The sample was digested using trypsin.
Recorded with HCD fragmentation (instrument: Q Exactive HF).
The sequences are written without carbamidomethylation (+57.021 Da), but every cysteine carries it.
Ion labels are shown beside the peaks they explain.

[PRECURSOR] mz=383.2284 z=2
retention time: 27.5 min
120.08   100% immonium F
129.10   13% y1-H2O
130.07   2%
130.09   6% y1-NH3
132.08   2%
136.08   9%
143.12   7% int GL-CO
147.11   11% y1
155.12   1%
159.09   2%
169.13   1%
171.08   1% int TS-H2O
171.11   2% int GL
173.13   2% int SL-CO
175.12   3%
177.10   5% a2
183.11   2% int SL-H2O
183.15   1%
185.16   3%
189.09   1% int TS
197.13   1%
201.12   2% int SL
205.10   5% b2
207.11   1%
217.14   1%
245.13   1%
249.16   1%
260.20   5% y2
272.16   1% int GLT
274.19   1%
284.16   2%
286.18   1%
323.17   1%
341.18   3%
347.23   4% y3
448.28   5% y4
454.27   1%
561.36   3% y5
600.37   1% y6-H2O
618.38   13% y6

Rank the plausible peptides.
#1 FGLTSLK, 0.99

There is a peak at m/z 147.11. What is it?
The ion observed at m/z 147.11 is y1. It represents the last residue (K), charge 1+.

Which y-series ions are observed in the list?
y1, y2, y3, y4, y5 and y6.

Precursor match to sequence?
We calculate m/z 383.2289, so the error is -1.3 ppm.

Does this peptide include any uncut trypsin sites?
Count: 0.